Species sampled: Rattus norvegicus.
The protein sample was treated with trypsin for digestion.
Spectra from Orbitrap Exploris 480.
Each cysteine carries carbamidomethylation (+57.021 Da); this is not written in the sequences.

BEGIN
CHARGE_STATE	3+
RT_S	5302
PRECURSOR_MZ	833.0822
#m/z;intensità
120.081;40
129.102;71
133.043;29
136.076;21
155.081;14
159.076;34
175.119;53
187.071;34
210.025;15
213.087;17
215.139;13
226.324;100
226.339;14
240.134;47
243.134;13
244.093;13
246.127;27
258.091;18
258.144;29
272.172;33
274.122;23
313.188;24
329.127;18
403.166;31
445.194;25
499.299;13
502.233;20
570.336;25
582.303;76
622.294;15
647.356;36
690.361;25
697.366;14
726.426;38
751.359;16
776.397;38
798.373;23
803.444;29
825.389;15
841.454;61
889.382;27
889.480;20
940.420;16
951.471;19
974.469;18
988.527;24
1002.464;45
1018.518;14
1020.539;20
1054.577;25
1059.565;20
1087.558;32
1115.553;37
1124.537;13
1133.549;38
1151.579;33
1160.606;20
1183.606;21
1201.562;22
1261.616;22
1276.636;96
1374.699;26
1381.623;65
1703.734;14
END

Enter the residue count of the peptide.
It contains 23 residues.

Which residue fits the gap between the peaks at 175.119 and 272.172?
The two peaks differ by 97.053; this matches proline (P), residue mass 97.053.

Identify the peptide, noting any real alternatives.
CLEVLQASDNALENVDGVANLPR (99%)

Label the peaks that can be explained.
175.119 → y1
272.172 → y2
499.299 → y4
570.336 → y5
726.426 → y7
841.454 → y8
1183.606 → y11
274.122 → b2
403.166 → b3
502.233 → b4
1201.562 → b11
133.043 → a1
246.127 → a2
313.188 → int(LQA)
Probably co-isolated: EGMTKDECLQFTANALALAMER, 3+, precursor 833.73. Ions: b2 187.071, y6 690.361, y7 803.444, y9 988.527, y10 1059.565, y11 1160.606